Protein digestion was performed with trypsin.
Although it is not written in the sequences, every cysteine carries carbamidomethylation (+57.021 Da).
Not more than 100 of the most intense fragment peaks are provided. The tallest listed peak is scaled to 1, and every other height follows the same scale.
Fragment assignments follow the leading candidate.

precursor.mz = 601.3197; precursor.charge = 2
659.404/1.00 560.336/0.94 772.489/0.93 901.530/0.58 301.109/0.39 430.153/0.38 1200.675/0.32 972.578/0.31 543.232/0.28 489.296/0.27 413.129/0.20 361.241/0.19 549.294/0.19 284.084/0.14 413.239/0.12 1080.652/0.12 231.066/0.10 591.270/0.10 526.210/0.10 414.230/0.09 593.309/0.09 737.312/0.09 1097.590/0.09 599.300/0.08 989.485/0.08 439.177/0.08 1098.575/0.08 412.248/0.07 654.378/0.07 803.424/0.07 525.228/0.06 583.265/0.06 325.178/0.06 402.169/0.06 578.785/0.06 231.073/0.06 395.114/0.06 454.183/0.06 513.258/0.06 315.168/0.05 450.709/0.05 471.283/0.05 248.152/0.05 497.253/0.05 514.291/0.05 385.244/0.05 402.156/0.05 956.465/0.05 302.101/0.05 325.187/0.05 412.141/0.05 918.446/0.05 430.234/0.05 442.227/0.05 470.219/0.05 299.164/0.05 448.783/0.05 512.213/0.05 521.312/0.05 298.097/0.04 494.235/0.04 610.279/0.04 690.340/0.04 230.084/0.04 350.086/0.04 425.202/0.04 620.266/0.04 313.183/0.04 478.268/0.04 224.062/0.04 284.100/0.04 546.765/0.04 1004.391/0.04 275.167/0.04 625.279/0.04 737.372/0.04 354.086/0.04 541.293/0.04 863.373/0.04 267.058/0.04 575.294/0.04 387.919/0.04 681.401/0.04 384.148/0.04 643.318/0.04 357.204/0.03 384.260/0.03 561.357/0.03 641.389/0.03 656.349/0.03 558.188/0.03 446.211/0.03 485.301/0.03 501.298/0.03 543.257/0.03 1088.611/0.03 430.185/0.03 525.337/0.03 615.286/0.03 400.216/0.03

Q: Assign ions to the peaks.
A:
b3-NH3: 284.084
b3: 301.109
int AQI: 313.183
y3: 361.241
a4: 402.156
b4-H2O: 412.141
b4-NH3: 413.129
int AELV: 413.239
int AQIT: 414.230
b4: 430.153
y4-H2O: 471.283
y9-NH3++: 478.268
y4: 489.296
b5-H2O: 525.228
b5-NH3: 526.210
b5: 543.232
y5: 560.336
b6-NH3: 625.279
y6-H2O: 641.389
y6: 659.404
y7: 772.489
y8: 901.530
y9: 972.578

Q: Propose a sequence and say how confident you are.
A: NDAELVAQITK
Confidence: almost certain, 99%

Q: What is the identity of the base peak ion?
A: The peak at m/z 659.404 comes from y6, that is, the last 6 residues (VAQITK), charge 1+.